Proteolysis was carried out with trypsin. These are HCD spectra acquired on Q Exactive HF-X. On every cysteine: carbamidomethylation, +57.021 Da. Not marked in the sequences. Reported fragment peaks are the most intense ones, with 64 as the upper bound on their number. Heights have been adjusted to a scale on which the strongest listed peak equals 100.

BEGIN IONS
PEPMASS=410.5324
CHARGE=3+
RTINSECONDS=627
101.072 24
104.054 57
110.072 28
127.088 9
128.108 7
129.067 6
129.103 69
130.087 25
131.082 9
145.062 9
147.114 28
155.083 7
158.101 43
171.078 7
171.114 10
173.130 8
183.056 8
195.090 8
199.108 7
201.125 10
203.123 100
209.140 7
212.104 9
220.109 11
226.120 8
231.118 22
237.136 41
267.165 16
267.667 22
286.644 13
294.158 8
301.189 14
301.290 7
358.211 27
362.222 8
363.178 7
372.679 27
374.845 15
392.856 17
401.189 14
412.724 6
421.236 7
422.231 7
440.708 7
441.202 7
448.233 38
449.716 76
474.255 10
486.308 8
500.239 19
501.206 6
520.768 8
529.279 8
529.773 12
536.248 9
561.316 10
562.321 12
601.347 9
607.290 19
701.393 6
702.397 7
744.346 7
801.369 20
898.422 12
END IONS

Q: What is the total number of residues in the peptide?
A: Residue count: 11.

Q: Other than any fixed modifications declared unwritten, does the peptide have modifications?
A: No.

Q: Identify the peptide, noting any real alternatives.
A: MVTPGHACTQK
Probability: 0.99
Alternative assignments: none

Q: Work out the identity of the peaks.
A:
- immonium Q, 101.072
- immonium M, 104.054
- immonium H, 110.072
- PG-CO internal, 127.088
- y1-H2O, 129.103
- y1-NH3, 130.087
- y1, 147.114
- PG internal, 155.083
- TP-CO internal, 171.114
- VT-CO internal, 173.130
- GH internal, 195.090
- TP internal, 199.108
- VT internal, 201.125
- a2, 203.123
- b2, 231.118
- y3-H2O, 358.211
- PGHA internal, 363.178
- y6 2+, 372.679
- y7 2+, 401.189
- y8-H2O 2+, 440.708
- y8-NH3 2+, 441.202
- y8 2+, 449.716
- y9 2+, 500.239
- y4, 536.248
- y5, 607.290
- y6, 744.346
- y7, 801.369
- y8, 898.422

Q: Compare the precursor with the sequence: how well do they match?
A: Referenced to the computed m/z of 410.5304, the error is +5.0 ppm.